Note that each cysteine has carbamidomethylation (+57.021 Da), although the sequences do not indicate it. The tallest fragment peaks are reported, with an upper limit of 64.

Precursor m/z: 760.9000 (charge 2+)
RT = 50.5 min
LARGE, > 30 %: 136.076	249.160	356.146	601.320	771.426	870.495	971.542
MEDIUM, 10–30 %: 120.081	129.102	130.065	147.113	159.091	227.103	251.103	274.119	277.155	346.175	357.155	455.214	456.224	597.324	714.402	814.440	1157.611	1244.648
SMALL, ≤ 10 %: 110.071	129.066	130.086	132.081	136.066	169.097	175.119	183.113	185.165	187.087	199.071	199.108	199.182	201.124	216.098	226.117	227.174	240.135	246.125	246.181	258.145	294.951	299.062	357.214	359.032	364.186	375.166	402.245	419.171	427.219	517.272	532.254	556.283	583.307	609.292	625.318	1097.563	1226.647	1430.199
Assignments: y1-H2O 129.102; y1-NH3 130.086; imm(Y) 136.076; y1 147.113; imm(W) 159.091; int TV-H2O 183.113; int PE-CO 199.108; int TV 201.124; int PE 227.103; int TVG-H2O 240.135; int SW-CO 246.125; y2 246.181; a2 249.160; int YS 251.103; int TVG 258.145; int SW 274.119; b2 277.155; b3-H2O 346.175; int PEE 356.146; int SWT-H2O 357.155; y3-H2O 357.214; b3 364.186; int SWT 375.166; int PEEV 455.214; b4-H2O 532.254; y5-H2O 583.307; y5 601.320; y6 714.402; y7 771.426; y8 870.495; y9 971.542; y10 1157.611; y11-H2O 1226.647; y11 1244.648
Call: LYSWTVGLPEEVK (prob. 0.99)
Calculated mass: 1519.7922 Da
Error: -4.5 ppm
Matched intensity: 82%
Backbone bonds with an ion: 9 of 12
Protein's organism: Homo sapiens
Residues the ladder does not order: L1-Y2, P9-E11

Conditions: Source organism: Homo sapiens. Ions fragmented via HCD.